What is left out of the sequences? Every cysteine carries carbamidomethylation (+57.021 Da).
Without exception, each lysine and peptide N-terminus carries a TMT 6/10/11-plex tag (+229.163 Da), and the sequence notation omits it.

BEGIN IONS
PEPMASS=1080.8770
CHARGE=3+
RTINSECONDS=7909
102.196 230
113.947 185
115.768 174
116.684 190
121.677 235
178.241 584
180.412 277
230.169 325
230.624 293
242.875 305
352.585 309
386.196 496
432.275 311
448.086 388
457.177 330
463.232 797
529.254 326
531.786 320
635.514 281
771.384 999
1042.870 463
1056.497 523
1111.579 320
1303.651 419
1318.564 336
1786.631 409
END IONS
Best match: SHSTEPGMVLTLGQGDVGQLGLGENVMER (low)
Measured neutral mass: 3239.609 Da
Fragment ions: b5 (771.384), b7^2 (463.232), b8 (1056.497), b5^2 (386.196), intact tag (230.169)

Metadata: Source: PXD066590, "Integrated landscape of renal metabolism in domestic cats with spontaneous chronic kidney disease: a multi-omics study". In terms of species, the sample is from Felis catus. Enzymatic digestion was performed using trypsin. Measurements were performed with Orbitrap Fusion Lumos as the instrument.